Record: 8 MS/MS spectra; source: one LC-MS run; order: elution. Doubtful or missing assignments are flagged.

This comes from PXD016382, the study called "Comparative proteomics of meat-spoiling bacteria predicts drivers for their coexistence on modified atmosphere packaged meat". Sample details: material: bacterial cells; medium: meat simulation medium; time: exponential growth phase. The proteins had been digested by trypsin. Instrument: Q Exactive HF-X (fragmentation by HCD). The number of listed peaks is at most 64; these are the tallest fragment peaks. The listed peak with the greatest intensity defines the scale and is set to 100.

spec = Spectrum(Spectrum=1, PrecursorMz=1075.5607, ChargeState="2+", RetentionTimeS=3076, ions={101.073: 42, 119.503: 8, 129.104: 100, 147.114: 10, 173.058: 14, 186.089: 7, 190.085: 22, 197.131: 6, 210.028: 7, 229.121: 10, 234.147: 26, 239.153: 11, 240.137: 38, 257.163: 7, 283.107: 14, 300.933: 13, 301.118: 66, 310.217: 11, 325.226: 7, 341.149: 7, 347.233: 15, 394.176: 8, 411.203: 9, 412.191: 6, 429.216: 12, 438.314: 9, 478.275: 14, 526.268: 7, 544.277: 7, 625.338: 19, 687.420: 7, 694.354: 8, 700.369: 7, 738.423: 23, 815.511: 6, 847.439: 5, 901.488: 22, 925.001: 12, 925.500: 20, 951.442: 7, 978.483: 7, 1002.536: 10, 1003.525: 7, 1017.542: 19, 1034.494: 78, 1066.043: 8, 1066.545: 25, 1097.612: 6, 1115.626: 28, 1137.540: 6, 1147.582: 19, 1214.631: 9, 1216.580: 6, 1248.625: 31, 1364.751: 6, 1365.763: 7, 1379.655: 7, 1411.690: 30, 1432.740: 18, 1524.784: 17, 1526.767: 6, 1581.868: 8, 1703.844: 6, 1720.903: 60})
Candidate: DGQKPVLYTLPNESEMLSK selected as M+1 (high, 99%)
Peak annotations:
- y1-H2O, 129.104
- y9, 1034.494
- b3, 301.118
- y15, 1720.903
- Q immonium, 101.073
- y11, 1248.625
- y12, 1411.690
- b10, 1115.626
- y2, 234.147
- precursor-NH3²⁺, 1066.545
- b7, 738.423
- b8, 901.488
- y16²⁺ iso1, 925.500
- b6, 625.338
- y10, 1147.582
- y18²⁺, 1017.542
- y13, 1524.784
- y3, 347.233
- y4, 478.275
- b3-H2O, 283.107
- b2, 173.058
- y16²⁺, 925.001
- b4, 429.216
- internal-PVL, 310.217
- b9, 1002.536
- y1, 147.114
- internal-KPVL, 438.314
- b4-H2O, 411.203
- precursor-H2O²⁺, 1066.043
- y6, 694.354
- b5, 526.268
- internal-QK, 257.163
- internal-PVLYTL, 687.420
- internal-KPV, 325.226
- internal-PNE, 341.149
- internal-GQ, 186.089
- b4-NH3, 412.191
- b10-H2O, 1097.612
- internal-PV, 197.131

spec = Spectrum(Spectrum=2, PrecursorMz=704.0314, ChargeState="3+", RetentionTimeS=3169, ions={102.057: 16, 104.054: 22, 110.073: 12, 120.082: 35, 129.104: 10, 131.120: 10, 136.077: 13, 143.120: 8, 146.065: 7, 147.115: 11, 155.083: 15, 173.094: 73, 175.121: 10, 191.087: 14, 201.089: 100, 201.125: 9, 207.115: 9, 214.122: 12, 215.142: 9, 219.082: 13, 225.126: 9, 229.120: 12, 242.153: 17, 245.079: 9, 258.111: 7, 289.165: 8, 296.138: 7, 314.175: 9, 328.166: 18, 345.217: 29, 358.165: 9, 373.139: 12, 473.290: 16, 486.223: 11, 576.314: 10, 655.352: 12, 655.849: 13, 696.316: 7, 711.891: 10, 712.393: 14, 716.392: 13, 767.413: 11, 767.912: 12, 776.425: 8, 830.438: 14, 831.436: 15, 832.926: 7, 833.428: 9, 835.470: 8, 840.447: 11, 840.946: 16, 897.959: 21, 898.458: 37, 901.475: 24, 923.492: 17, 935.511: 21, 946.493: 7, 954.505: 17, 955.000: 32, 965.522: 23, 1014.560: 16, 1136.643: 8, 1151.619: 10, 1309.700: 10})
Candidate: AELDEQISAHLANGWAINR selected as M+2 (high, 98%)
Peak annotations:
- b2, 201.089
- a2, 173.094
- y16²⁺ iso1, 898.458
- y17²⁺ iso1, 955.000
- y8, 901.475
- y16²⁺, 897.959
- internal-QI, 242.153
- y17²⁺, 954.505
- E immonium, 102.057
- y4, 473.290
- y15²⁺ iso1, 840.946
- y9, 1014.560
- y15-H2O²⁺, 831.436
- y13²⁺ iso1, 712.393
- y7, 830.438
- y6, 716.392
- y12²⁺ iso1, 655.849
- y12²⁺, 655.352
- H immonium, 110.073
- internal-LD, 229.120
- y14-NH3²⁺ iso1, 767.912
- internal-DEQ, 373.139
- y15²⁺, 840.447
- internal-LDEQ, 486.223
- y14-NH3²⁺, 767.413
- y12, 1309.700
- y1, 175.121
- y13²⁺, 711.891
- y10²⁺, 576.314
- y10, 1151.619
- b3, 314.175
- internal-DE, 245.079
- internal-ELD, 358.165
- internal-IS, 201.125
- y2, 289.165
- internal-SAH, 296.138
- internal-EQ, 258.111

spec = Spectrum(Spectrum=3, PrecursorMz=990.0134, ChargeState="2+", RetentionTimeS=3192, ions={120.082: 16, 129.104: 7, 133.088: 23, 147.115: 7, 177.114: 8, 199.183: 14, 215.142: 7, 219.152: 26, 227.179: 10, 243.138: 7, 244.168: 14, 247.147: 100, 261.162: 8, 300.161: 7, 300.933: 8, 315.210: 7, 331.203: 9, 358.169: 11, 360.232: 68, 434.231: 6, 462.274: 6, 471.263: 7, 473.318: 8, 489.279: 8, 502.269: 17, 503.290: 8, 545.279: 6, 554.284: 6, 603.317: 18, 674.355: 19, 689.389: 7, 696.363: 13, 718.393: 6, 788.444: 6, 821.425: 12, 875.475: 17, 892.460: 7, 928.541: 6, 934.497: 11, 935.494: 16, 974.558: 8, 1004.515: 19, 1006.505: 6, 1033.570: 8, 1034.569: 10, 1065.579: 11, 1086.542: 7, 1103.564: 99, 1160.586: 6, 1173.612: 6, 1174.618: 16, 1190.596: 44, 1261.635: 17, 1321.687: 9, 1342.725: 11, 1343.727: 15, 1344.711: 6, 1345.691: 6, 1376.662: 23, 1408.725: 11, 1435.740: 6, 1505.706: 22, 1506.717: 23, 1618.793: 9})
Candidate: VFIIEDASPNAFATGNSPK selected as M+1 (high, 99%)
Peak annotations:
- b2, 247.147
- y11, 1103.564
- b3, 360.232
- y12, 1190.596
- a2, 219.152
- y14, 1376.662
- y15 iso1, 1506.717
- y15, 1505.706
- y7, 674.355
- y6, 603.317
- y13, 1261.635
- y5, 502.269
- F immonium, 120.082
- y2, 244.168
- internal-II-CO, 199.183
- y8, 821.425
- internal-II, 227.179
- y16, 1618.793
- y3, 331.203
- internal-FI, 261.162
- internal-FIIE, 503.290
- b4, 473.318
- internal-IE, 243.138
- y1-H2O, 129.104
- y9, 892.460
- y1, 147.115
- internal-IE-CO, 215.142
- y10, 1006.505

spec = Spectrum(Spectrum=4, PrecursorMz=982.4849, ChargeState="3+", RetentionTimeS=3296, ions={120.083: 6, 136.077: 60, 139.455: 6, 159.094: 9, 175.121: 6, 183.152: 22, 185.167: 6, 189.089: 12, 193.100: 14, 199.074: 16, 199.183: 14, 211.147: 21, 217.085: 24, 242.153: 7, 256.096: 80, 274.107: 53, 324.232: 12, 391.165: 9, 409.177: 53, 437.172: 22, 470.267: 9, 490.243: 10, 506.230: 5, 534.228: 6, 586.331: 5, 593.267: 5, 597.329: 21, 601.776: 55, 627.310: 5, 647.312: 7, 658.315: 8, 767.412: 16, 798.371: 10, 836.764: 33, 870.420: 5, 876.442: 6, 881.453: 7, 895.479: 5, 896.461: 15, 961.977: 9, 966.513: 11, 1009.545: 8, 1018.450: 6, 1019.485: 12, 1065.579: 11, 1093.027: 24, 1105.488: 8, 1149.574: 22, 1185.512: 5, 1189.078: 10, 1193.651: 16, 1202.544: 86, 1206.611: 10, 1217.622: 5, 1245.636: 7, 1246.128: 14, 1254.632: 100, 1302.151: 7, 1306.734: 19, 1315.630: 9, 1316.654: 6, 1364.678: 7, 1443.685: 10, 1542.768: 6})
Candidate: DTGYPIIFDATHAVQIPSGYGNHSGGNR selected as M+1 (high, 99%)
Peak annotations:
- y24²⁺, 1254.632
- y12, 1202.544
- b3-H2O, 256.096
- Y immonium, 136.077
- y12²⁺, 601.776
- b3, 274.107
- a4, 409.177
- b2, 217.085
- y21²⁺, 1093.027
- b4, 437.172
- y22²⁺, 1149.574
- internal-PI-CO, 183.152
- internal-PI, 211.147
- b2-H2O, 199.074
- y24-NH3²⁺, 1246.128
- a2, 189.089
- internal-PII, 324.232
- y20²⁺, 1019.485
- y14, 1443.685
- y5, 490.243
- y8, 798.371
- y13, 1315.630
- y19²⁺, 961.977
- y11, 1105.488
- y13²⁺, 658.315
- y24-H2O²⁺, 1245.636
- b6, 647.312
- internal-QI, 242.153
- y26²⁺, 1364.678
- b5, 534.228
- F immonium, 120.083
- y1, 175.121
- y10, 1018.450
- y15, 1542.768
- y6, 627.310
- y12-NH3²⁺, 593.267
- a5, 506.230
- internal-PIIFD, 586.331
- y12-NH3, 1185.512

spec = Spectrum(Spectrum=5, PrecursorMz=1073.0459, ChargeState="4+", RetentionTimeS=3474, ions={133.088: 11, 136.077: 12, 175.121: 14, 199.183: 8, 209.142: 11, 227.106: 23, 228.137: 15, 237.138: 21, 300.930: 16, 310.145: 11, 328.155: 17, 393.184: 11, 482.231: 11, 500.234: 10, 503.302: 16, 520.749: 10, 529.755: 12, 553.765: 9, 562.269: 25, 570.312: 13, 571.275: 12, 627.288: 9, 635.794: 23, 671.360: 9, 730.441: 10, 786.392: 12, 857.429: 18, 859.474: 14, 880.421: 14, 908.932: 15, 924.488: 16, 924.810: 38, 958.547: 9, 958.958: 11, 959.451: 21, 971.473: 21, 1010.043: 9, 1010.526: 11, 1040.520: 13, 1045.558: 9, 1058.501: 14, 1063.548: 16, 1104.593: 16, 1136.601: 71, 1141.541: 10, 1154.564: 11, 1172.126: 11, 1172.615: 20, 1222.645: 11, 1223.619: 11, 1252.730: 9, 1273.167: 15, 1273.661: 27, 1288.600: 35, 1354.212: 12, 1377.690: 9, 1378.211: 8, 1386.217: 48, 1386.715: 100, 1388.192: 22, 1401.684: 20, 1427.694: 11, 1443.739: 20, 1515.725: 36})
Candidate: HVLGYTDANSTELNPETTAPIIDLM(ox)KDQEDVENLGGTLR selected as M+3 (fairly high, 85%)
Peak annotations:
- y25²⁺ iso1, 1386.715
- y20²⁺, 1136.601
- y25²⁺, 1386.217
- b14, 1515.725
- b12, 1288.600
- y23²⁺ iso1, 1273.661
- b12-H2O²⁺, 635.794
- b9, 971.473
- b2, 237.138
- b13, 1401.684
- b8, 857.429
- internal-PET, 328.155
- y25³⁺, 924.488
- y20-CH4SO²⁺, 1104.593
- y5, 503.302
- y23²⁺, 1273.167
- internal-LGG, 228.137
- b10, 1058.501
- y1, 175.121
- y8, 859.474
- b5, 570.312
- b10²⁺, 529.755
- b11-H2O²⁺, 571.275
- b7, 786.392
- y25-CH4SO²⁺, 1354.212
- Y immonium, 136.077
- y21²⁺, 1172.126
- y13-H2O, 1427.694
- internal-PET-H2O, 310.145
- a2, 209.142
- y22²⁺, 1222.645
- b10-H2O²⁺, 520.749
- y7, 730.441
- b11-H2O, 1141.541
- y9, 958.547
- y25-NH3²⁺, 1377.690
- b6, 671.360

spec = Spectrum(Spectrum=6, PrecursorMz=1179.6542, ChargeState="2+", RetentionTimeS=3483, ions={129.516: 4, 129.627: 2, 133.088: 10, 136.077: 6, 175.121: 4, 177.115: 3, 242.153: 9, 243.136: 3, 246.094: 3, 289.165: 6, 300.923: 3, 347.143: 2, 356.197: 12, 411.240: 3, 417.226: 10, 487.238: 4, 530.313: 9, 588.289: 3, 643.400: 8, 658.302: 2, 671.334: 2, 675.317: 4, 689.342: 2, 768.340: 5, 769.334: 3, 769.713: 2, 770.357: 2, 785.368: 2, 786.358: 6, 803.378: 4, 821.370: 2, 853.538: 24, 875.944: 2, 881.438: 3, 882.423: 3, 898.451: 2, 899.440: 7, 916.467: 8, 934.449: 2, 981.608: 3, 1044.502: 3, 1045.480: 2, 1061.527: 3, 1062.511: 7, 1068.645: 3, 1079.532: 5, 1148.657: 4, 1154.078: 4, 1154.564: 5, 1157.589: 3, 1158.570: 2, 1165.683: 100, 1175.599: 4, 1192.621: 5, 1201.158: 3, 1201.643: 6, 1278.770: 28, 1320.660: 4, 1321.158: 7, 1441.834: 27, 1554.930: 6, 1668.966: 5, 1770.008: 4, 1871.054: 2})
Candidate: LQNMTTNLYLPSQPILLQNR selected as M+1 (high, 99%)
Peak annotations:
- y10, 1165.683
- y11, 1278.770
- y12, 1441.834
- y7, 853.538
- b3, 356.197
- y3, 417.226
- y4, 530.313
- b2, 242.153
- b8, 916.467
- y5, 643.400
- b8-NH3, 899.440
- b9-NH3, 1062.511
- y2, 289.165
- b7-NH3, 786.358
- y13, 1554.930
- Y immonium, 136.077
- y14, 1668.966
- b9, 1079.532
- b10, 1192.621
- b10-NH3, 1175.599
- y1, 175.121
- y10-NH3, 1148.657
- y15, 1770.008
- b7, 803.378
- b4, 487.238
- b5, 588.289
- b9-H2O, 1061.527
- internal-NM, 246.094
- b7-H2O, 785.368
- b6-H2O, 671.334
- b8-H2O, 898.451
- b6, 689.342
- internal-NMT, 347.143
- y16, 1871.054

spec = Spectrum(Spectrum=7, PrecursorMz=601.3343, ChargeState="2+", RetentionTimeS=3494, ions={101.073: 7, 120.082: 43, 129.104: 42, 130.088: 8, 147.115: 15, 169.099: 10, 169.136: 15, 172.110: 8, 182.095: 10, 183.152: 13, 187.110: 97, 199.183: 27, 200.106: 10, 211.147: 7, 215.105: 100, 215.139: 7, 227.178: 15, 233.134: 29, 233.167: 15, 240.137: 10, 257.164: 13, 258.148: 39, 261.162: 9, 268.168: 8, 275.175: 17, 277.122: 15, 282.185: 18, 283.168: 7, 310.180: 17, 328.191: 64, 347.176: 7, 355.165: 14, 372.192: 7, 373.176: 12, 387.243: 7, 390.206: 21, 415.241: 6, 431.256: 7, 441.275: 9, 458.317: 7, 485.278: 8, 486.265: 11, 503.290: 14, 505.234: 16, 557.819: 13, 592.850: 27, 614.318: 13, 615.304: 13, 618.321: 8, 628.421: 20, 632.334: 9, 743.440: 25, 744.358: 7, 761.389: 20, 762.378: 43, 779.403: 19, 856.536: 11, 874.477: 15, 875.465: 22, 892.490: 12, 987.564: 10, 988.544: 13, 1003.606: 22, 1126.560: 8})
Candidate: no confident match

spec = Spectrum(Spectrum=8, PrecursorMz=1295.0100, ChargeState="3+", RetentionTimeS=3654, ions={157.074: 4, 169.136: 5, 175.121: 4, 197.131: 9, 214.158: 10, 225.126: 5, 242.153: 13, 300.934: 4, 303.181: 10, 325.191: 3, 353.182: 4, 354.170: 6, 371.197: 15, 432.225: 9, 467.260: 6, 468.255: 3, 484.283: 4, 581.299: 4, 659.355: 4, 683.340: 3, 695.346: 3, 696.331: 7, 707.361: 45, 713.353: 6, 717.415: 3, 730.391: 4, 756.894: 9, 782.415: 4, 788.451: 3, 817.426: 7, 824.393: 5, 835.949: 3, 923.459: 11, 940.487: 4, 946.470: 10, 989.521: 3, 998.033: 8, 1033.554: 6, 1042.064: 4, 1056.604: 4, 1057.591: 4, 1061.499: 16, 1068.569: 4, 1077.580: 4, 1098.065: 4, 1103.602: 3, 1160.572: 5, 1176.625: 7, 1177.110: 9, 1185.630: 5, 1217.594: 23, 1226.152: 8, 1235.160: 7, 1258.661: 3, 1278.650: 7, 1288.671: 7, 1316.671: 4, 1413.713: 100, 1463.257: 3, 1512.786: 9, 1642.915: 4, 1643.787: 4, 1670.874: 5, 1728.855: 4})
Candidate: QLELNDQVQNLAAHLPNLAASEVPVGVDESANIEQR selected as M+1 (high, 99%)
Peak annotations:
- y13, 1413.713
- y13²⁺, 707.361
- y11, 1217.594
- y9, 1061.499
- b3, 371.197
- b2, 242.153
- b8-NH3, 923.459
- a2, 214.158
- y2, 303.181
- y8, 946.470
- b22-NH3²⁺, 1177.110
- y14, 1512.786
- internal-VP, 197.131
- y3, 432.225
- y14²⁺, 756.894
- b18-NH3²⁺, 998.033
- b23-H2O²⁺, 1226.152
- precursor-H2O³⁺, 1288.671
- b11-NH3, 1278.650
- b22-H2O²⁺, 1176.625
- b23²⁺, 1235.160
- y7, 817.426
- b6-NH3, 696.331
- b4-NH3, 467.260
- b19-NH3²⁺, 1033.554
- b3-NH3, 354.170
- b6, 713.353
- b2-NH3, 225.126
- b22²⁺, 1185.630
- b15-NH3, 1670.874
- b7-NH3, 824.393
- internal-VP-CO, 169.136
- y10, 1160.572
- y6, 730.391
- y5, 659.355
- y12, 1316.671
- b19²⁺, 1042.064
- y21²⁺, 1098.065
- b20²⁺, 1077.580
- y1, 175.121
- b4, 484.283
- b20-H2O²⁺, 1068.569
- b8, 940.487
- b5-NH3, 581.299
- y16, 1728.855
- internal-LPN, 325.191
- b6-H2O, 695.346
- y24²⁺, 1258.661
- y28-NH3²⁺, 1463.257